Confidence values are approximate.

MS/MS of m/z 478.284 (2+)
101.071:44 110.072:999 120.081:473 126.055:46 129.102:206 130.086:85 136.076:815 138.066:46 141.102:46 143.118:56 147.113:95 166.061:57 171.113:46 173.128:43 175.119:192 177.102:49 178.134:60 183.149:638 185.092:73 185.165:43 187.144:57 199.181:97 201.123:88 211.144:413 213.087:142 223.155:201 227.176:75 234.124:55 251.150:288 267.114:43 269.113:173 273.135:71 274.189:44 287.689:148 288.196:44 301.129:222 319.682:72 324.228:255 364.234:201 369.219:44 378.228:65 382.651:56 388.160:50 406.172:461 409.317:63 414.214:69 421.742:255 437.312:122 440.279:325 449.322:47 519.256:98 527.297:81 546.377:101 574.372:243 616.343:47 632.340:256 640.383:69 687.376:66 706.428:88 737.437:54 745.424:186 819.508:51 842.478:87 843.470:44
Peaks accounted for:
110.072: imm. H
136.076: imm. Y
183.149: a2
199.181: LL-28 internal
211.144: b2
223.155: IH-28 internal
227.176: LL internal
251.150: IH internal
269.113: y2
273.135: HY-28 internal
301.129: HY internal
324.228: b3
364.234: LIH internal
388.160: y3-18
406.172: y3
409.317: a4
414.214: IHY internal
421.742: y7^2
437.312: b4
519.256: y4
527.297: LIHY internal
574.372: PLLIH internal
632.340: y5
737.437: PLLIHY internal
745.424: y6
842.478: y7
ID: IPLLIHYS 99%
Monoisotopic mass: 954.5539 Da | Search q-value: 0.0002 | Observed mass: 954.553 Da | Cleavage: one end was not made by the enzyme | Stretches of unproven order: Y7-S8

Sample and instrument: Sample from Drosophila melanogaster. The proteins underwent trypsin digestion. Measured on Q Exactive (HCD).